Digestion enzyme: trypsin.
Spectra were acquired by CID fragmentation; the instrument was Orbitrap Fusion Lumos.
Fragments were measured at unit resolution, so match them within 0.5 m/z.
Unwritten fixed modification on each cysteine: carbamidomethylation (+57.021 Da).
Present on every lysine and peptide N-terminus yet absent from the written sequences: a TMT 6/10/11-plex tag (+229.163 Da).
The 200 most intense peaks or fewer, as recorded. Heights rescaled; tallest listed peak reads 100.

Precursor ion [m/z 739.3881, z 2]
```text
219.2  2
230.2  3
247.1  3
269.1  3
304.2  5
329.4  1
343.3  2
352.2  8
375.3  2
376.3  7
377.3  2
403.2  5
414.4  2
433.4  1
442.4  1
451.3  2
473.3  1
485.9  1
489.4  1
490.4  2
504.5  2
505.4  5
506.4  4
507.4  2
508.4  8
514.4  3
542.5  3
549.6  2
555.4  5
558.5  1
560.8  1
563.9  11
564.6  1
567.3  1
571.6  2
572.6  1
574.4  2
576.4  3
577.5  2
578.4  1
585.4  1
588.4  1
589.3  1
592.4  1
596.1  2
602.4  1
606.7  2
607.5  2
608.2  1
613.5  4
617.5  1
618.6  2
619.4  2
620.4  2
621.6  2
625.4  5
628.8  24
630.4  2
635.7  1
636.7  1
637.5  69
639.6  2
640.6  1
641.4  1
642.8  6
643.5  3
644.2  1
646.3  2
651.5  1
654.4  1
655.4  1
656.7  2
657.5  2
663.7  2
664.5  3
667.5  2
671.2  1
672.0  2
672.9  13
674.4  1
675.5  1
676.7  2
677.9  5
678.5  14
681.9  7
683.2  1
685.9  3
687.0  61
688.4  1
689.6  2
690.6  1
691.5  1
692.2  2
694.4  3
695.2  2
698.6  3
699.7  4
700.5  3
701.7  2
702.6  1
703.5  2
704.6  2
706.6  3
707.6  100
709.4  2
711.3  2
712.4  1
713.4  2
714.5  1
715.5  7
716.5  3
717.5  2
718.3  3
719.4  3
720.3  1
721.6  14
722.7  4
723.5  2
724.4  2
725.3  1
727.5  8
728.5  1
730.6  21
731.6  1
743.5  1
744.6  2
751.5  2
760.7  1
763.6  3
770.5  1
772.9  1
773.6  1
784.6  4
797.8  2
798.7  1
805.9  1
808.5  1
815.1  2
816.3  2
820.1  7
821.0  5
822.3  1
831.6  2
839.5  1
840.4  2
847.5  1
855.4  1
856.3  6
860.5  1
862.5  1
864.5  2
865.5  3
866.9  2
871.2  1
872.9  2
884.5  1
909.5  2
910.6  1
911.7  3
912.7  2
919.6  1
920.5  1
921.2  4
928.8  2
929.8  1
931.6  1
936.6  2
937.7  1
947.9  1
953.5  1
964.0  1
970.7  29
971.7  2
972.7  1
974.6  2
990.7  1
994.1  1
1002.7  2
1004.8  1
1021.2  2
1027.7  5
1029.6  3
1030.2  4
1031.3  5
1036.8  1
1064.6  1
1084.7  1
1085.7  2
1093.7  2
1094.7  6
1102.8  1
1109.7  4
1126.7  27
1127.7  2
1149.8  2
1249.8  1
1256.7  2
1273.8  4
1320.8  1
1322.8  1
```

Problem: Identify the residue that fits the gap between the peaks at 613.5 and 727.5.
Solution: The spacing of 114.0 matches asparagine (N), whose residue mass is 114.0.

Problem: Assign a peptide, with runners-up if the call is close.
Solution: LAQANGWGVM[+15.9949]VS
Confidence: high, 99%
Alternatives: none found

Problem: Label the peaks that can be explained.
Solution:
- b(1)+, 343.3
- y(3)+, 352.2
- y(5)-H2O+, 490.4
- y(5)+, 508.4
- a(3)+, 514.4
- b(3)+, 542.5
- b(4)+, 613.5
- y(6)+, 694.4
- b(5)-H2O+, 709.4
- b(5)+, 727.5
- b(5)+ iso1, 728.5
- prec-H2O++, 730.6
- y(7)+, 751.5
- b(6)+, 784.6
- y(8)+, 865.5
- y(9)+, 936.6
- y(9)+ iso1, 937.7
- b(7)+, 970.7
- b(7)+ iso1, 971.7
- b(8)+, 1027.7
- b(9)-NH3+, 1109.7
- b(9)+, 1126.7
- b(9)+ iso1, 1127.7
- b(10)+, 1273.8

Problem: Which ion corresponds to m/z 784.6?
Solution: Ion: b(6)+. m/z: 784.6. Corresponds to the first 6 residues (LAQANG), charge 1+.

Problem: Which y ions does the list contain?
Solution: y3, y5, y6, y7, y8 and y9.

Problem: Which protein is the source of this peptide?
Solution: Alpha-enolase (ENO1, P06733), residues 359 to 370.